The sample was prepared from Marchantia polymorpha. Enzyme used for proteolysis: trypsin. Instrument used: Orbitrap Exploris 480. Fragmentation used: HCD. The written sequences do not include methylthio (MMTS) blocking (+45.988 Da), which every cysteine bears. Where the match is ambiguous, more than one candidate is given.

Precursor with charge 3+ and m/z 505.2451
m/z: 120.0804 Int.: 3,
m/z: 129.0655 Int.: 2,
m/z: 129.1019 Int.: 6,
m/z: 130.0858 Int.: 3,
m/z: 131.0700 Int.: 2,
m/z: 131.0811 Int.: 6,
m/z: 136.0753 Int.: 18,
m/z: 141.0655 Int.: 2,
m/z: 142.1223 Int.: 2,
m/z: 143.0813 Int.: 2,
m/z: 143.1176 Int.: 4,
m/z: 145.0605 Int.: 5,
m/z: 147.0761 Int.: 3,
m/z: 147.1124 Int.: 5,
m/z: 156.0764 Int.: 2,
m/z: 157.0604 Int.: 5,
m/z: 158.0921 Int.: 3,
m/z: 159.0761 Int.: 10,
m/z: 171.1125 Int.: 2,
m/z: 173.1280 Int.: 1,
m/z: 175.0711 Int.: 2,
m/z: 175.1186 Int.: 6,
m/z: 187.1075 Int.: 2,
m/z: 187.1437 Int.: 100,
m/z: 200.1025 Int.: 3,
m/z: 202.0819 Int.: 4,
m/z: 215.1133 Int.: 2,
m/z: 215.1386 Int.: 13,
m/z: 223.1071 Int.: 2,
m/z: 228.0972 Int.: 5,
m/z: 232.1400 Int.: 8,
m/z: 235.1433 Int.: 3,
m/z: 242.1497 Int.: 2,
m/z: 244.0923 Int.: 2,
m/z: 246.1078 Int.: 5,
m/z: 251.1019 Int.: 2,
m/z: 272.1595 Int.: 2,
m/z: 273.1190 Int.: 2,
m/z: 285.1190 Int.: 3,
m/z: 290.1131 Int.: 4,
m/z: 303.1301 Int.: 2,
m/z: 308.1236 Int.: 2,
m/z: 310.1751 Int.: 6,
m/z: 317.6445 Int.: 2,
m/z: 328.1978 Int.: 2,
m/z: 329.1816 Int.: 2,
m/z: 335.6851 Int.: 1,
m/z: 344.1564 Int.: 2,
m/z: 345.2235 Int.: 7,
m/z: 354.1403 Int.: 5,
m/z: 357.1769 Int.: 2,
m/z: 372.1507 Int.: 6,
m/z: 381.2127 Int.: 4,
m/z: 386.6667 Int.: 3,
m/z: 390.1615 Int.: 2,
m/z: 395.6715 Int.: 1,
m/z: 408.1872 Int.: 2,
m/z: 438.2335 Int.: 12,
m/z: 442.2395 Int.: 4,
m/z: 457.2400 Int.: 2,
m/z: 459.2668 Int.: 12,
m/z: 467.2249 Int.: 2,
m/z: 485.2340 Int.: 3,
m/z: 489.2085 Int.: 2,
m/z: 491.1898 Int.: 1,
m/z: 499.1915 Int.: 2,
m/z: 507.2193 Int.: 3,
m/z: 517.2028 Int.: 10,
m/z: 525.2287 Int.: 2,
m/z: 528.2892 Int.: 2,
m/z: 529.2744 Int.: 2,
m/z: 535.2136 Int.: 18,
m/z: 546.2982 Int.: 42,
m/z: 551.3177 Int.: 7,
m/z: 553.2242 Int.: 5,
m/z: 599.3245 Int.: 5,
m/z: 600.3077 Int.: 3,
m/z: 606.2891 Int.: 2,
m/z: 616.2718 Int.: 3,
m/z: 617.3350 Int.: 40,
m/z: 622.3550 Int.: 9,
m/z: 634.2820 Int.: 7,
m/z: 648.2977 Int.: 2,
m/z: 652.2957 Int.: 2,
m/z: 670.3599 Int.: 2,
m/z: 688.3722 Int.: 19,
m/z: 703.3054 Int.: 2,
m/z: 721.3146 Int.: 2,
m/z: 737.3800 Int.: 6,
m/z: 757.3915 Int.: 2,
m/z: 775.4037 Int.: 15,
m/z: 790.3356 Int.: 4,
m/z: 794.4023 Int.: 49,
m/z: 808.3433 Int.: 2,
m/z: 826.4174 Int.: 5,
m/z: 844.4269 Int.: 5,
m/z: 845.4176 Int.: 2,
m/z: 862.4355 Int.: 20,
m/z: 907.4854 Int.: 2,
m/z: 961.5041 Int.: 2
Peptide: SGTGSYVSSAASNLGR, probability 99%
Modified residues: none
Chemical formula: C61H100N20O25
Theoretical neutral mass: 1512.7168 Da
Error: -2.2 ppm
Share of listed intensity explained: 53%
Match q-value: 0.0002
Order not shown by the fragments: S1-G2
Fragment assignments: 131.0811 -> int(GT-CO), 136.0753 -> immonium Y, 141.0655 -> int(GT-H2O), 143.0813 -> int(AA), 143.1176 -> int(LG-CO), 145.0605 -> b2, 147.0761 -> int(SS-CO), 157.0604 -> int(SS-H2O), 158.0921 -> y1-NH3, 159.0761 -> int(GT), 171.1125 -> int(LG), 175.0711 -> int(SS), 175.1186 -> y1, 187.1075 -> int(VS), 202.0819 -> int(SN), 215.1133 -> y2-NH3, 223.1071 -> int(SY-CO), 228.0972 -> b3-H2O, 232.1400 -> y2, 246.1078 -> b3, 251.1019 -> int(SY), 273.1190 -> int(ASN), 285.1190 -> b4-H2O, 290.1131 -> int(GSY-H2O), 303.1301 -> b4, 308.1236 -> int(GSY), 328.1978 -> y3-NH3, 335.6851 -> y7-H2O^2, 344.1564 -> int(AASN), 345.2235 -> y3, 372.1507 -> b5-H2O, 390.1615 -> b5, 442.2395 -> y4-NH3, 459.2668 -> y4, 525.2287 -> a6, 528.2892 -> y5-H2O, 529.2744 -> y5-NH3, 535.2136 -> b6-H2O, 546.2982 -> y5, 553.2242 -> b6, 599.3245 -> y6-H2O, 600.3077 -> y6-NH3, 617.3350 -> y6, 634.2820 -> b7-H2O, 652.2957 -> b7, 670.3599 -> y7-H2O, 688.3722 -> y7, 721.3146 -> b8-H2O, 757.3915 -> y8-H2O, 775.4037 -> y8, 808.3433 -> b9-H2O, 844.4269 -> y9-H2O, 845.4176 -> y9-NH3, 862.4355 -> y9, 961.5041 -> y10